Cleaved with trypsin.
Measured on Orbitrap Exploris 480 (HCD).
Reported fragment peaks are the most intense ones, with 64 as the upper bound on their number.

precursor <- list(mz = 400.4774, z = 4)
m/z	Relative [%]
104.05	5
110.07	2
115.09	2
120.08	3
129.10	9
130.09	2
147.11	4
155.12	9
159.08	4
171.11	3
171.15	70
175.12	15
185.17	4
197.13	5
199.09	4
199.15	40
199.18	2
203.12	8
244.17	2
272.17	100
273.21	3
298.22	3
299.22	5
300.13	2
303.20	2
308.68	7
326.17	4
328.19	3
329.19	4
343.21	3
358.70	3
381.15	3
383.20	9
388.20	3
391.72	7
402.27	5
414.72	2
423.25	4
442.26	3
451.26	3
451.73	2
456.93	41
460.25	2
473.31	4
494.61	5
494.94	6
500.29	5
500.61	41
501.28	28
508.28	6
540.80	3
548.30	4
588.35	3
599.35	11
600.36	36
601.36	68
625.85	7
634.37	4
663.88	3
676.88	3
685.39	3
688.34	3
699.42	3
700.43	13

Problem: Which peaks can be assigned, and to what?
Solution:
* 175.12 = y1+
* 460.25 = y4+
* 308.68 = y5++
* 414.72 = y7++
* 634.37 = y11++
* 423.25 = y11+++
* 456.93 = y12+++
* 500.61 = y13+++
* 540.80 = y9-NH3++
* 625.85 = y11-NH3++
* 203.12 = a2+
* 104.05 = imm M

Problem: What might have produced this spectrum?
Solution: VMTGLIRPDRGEVR
Match confidence: 0.98

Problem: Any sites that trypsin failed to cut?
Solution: Missed after R10; count 1.